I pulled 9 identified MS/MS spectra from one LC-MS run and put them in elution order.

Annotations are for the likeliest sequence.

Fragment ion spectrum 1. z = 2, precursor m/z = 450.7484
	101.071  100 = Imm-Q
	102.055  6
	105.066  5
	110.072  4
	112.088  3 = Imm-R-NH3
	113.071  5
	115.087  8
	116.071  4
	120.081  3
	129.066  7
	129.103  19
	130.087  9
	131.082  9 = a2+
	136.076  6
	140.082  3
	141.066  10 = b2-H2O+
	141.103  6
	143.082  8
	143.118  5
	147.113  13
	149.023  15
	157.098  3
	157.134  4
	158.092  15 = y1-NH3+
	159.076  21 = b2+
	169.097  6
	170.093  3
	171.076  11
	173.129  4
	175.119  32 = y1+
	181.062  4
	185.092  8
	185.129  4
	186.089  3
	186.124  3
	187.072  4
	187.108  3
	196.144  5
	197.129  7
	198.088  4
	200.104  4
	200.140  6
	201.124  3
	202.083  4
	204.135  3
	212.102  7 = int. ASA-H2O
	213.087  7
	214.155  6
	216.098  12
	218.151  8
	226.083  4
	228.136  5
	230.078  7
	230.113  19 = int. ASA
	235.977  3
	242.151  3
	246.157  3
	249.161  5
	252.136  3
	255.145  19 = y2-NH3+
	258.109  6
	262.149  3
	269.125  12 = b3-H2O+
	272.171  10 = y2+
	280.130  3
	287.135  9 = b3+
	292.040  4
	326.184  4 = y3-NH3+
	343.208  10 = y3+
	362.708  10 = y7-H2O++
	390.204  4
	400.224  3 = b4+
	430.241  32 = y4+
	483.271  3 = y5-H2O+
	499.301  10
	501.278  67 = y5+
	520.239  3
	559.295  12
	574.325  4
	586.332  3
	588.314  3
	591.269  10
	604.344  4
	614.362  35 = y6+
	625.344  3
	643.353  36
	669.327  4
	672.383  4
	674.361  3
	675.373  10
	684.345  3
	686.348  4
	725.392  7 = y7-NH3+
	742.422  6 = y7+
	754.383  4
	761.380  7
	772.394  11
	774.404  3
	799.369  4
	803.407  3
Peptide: ASQIASAPR (prob. 0.99)
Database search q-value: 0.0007 | Residues whose order the peaks leave open: A1-S2

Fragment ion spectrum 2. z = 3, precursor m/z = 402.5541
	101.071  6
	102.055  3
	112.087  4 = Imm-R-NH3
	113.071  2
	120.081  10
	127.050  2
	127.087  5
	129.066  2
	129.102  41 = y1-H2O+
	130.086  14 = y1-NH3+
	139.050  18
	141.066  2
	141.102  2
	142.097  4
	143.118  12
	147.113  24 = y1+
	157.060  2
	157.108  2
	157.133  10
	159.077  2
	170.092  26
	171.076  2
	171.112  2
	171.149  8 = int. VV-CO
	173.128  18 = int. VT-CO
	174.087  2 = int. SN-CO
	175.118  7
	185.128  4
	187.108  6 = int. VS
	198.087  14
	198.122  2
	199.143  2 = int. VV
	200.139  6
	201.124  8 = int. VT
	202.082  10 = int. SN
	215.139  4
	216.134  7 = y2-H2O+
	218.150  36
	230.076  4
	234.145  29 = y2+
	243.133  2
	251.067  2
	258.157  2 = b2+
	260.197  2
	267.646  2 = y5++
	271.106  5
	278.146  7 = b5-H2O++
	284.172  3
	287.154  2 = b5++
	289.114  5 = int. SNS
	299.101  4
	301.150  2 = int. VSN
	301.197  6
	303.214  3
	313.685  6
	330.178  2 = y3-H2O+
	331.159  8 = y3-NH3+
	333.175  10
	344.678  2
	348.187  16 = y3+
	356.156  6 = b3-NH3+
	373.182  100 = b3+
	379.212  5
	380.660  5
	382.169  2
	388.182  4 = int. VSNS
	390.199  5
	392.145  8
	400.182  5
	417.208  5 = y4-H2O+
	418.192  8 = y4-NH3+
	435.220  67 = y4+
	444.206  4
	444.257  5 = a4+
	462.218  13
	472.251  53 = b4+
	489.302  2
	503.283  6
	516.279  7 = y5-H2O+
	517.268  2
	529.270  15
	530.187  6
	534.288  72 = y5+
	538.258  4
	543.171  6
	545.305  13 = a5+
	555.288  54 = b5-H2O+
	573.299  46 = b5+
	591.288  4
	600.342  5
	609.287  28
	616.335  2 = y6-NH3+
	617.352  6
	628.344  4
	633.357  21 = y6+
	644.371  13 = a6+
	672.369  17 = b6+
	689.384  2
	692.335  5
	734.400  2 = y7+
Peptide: RTDVTVVSNSK (prob. 0.99)
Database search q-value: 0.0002 | Residues whose order the peaks leave open: R1-T2

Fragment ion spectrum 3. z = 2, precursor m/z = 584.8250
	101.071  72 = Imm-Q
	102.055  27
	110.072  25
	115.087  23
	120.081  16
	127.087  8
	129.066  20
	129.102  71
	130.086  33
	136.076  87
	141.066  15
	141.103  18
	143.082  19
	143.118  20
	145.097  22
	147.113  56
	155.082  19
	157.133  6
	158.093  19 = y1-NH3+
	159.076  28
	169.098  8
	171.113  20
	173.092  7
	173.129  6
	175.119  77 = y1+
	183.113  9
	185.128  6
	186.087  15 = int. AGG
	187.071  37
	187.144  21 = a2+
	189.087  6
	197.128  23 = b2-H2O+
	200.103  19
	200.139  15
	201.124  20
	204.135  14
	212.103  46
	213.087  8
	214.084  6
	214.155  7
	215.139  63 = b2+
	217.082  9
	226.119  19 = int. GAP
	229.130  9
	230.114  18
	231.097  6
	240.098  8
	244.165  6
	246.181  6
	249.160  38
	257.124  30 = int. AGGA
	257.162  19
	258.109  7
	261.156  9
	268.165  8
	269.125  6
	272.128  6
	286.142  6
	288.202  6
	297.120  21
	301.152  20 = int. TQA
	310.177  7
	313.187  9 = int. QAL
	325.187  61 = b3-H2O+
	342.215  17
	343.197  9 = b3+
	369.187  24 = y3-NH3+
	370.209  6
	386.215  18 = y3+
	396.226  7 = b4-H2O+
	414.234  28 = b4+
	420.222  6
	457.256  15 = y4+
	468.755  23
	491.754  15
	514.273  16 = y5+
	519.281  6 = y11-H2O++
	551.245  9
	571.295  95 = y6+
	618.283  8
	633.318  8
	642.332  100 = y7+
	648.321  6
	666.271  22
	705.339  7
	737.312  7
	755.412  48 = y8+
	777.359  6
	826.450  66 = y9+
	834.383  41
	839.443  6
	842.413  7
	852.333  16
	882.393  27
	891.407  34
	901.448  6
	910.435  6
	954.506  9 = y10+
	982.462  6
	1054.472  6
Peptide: LTQALAGGAPNR (prob. 0.99)
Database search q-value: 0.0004 | Residues whose order the peaks leave open: L1-T2, P10-N11

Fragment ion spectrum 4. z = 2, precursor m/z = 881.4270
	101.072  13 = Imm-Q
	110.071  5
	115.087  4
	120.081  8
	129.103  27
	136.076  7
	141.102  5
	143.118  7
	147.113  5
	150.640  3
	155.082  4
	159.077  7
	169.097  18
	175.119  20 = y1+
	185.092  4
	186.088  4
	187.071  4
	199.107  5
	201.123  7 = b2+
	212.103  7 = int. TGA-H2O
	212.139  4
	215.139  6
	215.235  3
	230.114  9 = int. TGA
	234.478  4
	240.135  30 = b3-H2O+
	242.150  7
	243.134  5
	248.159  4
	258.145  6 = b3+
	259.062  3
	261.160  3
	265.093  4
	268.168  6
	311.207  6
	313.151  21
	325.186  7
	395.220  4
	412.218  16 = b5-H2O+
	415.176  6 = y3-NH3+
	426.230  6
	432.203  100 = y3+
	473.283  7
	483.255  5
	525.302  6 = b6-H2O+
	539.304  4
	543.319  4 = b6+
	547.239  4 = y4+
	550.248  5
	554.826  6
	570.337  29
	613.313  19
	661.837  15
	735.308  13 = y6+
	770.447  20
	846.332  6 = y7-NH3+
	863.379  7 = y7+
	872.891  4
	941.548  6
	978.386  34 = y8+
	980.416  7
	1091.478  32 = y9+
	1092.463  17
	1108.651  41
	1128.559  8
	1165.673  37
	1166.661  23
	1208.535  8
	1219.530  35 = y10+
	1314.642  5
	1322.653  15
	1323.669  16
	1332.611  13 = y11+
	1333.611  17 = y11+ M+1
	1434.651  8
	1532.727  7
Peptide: VTGATIQIDQSTDPC(+57.02)R (prob. 0.99)
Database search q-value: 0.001 | Residues whose order the peaks leave open: V1-T2, A4-T5, S11-T12, P14-C15

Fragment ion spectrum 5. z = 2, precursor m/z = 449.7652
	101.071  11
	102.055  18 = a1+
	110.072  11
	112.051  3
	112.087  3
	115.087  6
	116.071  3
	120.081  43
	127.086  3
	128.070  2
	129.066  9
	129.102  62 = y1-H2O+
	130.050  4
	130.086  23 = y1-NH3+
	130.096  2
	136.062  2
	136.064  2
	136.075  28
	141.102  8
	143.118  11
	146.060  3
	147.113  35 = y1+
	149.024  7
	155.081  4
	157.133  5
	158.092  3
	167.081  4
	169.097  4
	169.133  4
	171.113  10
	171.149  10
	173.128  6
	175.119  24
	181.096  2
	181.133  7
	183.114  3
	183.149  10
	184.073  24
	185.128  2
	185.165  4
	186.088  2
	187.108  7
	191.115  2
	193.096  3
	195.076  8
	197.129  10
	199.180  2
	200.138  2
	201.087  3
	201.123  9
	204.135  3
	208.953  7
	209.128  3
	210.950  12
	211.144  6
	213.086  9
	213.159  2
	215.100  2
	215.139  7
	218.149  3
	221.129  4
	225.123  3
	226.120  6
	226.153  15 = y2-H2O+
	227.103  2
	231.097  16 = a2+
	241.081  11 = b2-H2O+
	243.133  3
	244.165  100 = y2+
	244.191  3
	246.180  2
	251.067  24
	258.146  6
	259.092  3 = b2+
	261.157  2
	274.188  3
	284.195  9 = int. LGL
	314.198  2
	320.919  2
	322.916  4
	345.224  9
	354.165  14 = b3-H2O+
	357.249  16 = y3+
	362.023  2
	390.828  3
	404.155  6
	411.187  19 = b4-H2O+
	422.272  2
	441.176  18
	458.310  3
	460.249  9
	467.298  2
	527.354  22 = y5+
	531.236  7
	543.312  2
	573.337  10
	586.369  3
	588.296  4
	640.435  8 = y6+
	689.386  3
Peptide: EELGLIPK (prob. 0.95)
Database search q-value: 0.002 | Residues whose order the peaks leave open: G4-L5

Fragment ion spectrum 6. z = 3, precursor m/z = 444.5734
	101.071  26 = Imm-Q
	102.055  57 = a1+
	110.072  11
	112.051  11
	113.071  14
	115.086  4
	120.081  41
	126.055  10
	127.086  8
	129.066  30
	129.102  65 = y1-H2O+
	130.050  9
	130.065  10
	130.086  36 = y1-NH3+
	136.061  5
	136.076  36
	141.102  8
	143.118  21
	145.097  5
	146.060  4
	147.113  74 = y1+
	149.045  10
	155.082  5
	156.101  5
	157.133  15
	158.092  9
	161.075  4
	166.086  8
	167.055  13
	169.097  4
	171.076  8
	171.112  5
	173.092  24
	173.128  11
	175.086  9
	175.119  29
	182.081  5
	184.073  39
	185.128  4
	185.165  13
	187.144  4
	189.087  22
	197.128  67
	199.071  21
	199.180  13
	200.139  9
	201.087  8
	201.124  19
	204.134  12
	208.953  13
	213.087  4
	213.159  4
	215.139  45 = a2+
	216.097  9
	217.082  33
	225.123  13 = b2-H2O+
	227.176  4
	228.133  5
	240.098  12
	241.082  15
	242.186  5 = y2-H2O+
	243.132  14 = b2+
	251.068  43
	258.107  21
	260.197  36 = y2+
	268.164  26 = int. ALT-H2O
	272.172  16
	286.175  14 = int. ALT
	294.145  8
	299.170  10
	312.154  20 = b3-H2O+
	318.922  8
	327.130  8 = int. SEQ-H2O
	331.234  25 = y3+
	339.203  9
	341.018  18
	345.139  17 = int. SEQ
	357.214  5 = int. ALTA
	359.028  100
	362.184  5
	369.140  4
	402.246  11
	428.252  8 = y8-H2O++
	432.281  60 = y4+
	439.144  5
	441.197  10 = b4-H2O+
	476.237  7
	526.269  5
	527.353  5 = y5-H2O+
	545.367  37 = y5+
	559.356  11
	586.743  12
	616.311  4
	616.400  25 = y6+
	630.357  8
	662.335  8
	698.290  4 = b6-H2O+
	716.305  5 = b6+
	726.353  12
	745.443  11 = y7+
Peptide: EISEQEALTALK (prob. 0.99)
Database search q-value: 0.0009 | Residues whose order the peaks leave open: E1-I2, S3-Q5

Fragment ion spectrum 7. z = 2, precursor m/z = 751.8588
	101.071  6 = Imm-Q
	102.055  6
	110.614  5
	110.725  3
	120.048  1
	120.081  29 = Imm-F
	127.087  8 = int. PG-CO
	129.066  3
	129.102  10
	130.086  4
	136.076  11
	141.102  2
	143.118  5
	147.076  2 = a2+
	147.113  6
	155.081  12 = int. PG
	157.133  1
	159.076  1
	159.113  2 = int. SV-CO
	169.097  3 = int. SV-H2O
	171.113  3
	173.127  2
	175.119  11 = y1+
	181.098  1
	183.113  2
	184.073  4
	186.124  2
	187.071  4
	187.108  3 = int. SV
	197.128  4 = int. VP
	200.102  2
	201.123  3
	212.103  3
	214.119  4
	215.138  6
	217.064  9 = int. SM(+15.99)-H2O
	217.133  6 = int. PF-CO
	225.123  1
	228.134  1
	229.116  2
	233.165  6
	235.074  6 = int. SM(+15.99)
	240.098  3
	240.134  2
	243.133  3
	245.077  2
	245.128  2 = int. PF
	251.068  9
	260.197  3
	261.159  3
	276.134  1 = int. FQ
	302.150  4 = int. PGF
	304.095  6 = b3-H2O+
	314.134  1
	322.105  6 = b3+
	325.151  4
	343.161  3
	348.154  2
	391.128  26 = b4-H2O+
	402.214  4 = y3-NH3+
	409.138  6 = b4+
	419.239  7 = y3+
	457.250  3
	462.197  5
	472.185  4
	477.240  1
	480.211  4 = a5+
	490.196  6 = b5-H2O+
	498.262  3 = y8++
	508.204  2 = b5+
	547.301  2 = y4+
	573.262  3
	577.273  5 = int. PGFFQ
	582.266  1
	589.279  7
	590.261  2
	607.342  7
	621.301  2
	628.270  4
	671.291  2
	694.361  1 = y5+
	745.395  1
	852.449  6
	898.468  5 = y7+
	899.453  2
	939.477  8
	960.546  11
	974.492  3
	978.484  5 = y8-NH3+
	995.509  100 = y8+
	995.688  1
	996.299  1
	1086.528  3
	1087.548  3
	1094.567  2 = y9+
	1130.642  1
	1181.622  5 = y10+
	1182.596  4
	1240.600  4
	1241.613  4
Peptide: SSM(+15.99)SVPGFFQPFR (prob. 0.98)
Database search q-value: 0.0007 | Residues whose order the peaks leave open: S1-M3, G7-F8, P11-F12

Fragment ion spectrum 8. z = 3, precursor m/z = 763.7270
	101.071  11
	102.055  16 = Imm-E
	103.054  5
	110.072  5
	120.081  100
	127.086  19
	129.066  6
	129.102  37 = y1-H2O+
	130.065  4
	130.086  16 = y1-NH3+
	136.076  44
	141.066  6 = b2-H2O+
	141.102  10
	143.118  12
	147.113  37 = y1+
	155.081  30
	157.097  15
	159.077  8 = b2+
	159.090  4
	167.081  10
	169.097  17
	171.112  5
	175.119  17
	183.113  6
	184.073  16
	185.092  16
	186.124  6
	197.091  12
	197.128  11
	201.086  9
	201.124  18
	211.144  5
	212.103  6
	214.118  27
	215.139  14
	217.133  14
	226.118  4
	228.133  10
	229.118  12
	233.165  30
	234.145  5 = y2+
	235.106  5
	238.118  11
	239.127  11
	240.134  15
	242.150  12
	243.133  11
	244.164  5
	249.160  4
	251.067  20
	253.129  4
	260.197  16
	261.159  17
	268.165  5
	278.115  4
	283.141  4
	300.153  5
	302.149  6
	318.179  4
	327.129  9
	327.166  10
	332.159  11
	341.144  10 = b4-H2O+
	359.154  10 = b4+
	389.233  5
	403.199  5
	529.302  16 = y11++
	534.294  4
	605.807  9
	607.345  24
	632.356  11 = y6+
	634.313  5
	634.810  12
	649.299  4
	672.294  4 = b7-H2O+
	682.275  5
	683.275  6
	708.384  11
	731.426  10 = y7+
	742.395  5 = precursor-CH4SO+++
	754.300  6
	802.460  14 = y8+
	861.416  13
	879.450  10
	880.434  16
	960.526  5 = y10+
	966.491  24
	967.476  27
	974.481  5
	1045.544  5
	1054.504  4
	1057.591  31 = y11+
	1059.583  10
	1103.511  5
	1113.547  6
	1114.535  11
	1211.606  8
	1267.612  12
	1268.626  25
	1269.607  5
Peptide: GTEAIM(+15.99)AIGVDSAPSAAVVEAVSK (prob. 0.90)
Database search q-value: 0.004 | Residues whose order the peaks leave open: G1-T2, E3-A4, I5-A13, S15-A16, V19-V22

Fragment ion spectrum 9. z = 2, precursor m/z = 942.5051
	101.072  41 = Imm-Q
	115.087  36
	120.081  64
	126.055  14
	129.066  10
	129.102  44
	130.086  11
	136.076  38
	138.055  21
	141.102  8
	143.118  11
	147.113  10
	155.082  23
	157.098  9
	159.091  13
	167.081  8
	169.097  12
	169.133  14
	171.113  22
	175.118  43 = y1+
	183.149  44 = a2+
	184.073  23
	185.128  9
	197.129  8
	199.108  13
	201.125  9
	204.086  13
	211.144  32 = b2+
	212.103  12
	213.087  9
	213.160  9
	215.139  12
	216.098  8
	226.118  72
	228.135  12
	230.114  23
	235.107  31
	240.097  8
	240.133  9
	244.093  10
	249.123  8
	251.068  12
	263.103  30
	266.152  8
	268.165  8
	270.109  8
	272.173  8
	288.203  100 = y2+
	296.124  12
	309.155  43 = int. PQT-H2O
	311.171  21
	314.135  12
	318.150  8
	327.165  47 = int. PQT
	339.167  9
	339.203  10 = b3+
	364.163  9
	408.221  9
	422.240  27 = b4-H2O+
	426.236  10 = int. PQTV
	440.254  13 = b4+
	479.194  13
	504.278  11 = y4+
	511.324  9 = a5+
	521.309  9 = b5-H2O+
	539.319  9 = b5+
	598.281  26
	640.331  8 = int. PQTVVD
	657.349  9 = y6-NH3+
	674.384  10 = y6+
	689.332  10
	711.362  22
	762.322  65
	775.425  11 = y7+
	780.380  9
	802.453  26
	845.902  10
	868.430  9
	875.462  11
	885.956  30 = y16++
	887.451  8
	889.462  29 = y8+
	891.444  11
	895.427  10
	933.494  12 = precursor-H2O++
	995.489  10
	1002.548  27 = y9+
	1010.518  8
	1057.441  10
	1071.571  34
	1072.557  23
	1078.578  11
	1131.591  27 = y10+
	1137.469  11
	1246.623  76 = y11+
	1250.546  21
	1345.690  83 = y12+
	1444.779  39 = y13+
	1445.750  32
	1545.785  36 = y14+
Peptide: LPQTVVDEINTAVTDLR (prob. 0.99)
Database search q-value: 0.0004 | Residues whose order the peaks leave open: A12-V13, T14-D15

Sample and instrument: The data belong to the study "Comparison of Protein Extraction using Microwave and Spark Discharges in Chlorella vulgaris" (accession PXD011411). The sample was prepared from Chlorella vulgaris. The study compares protein extraction from the green alga Chlorella vulgaris by classical microwave treatment and by a self-developed spark discharge (plasma), and looks at protein modifications to judge which method is gentler. Proteins were recovered from the supernatant and the pellet, processed either directly after treatment or after 2 h incubation on ice. Sample conditions: material: whole cells; treatment: spark discharge; extract: pellet; time: directly processed. The proteins underwent trypsin digestion. Mass spectrometer: Q Exactive. Fragmentation method: HCD.